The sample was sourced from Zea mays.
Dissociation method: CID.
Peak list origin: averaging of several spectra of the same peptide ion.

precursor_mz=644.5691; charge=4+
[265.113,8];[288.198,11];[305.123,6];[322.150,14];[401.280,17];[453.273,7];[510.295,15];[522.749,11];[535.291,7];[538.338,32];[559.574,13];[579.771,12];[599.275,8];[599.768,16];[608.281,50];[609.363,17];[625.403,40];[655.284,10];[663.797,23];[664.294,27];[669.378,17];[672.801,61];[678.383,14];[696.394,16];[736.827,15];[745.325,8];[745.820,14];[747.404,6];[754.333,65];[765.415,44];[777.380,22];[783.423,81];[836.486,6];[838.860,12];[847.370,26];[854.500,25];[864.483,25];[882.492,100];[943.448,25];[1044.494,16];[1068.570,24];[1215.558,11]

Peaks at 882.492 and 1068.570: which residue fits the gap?
Gap 186.078: tryptophan (W), residue mass 186.079.

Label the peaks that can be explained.
288.198 is y2 +LR, 401.280 is y3 +L, 538.338 is y4 +H, 669.378 is y5 +M, 943.448 is y7 +C[Carbamidomethyl]N, 1044.494 is y8 +T, 522.749 is y8^2+, 579.771 is y9^2+ +N, 1215.558 is y10 +G, 608.281 is y10^2+, 672.801 is y11^2+ +E, 754.333 is y12^2+ +Y, 847.370 is y13^2+ +W, 453.273 is b4, 510.295 is b5 +G, 609.363 is b6 +V, 696.394 is b7 +S, 783.423 is b8 +S, 882.492 is b9 +V, 1068.570 is b10 +W, 599.275 is y10-H2O^2+, 599.768 is y10-NH3^2+, 663.797 is y11-H2O^2+, 664.294 is y11-NH3^2+, 745.325 is y12-H2O^2+, 745.820 is y12-NH3^2+, 838.860 is y13-NH3^2+, 678.383 is b7-H2O, 765.415 is b8-H2O, 864.483 is b9-H2O, 854.500 is a9

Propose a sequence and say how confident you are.
#1 KPQVGVSSVWYEGNTC[Carbamidomethyl]NMHLLR, very strong, 99%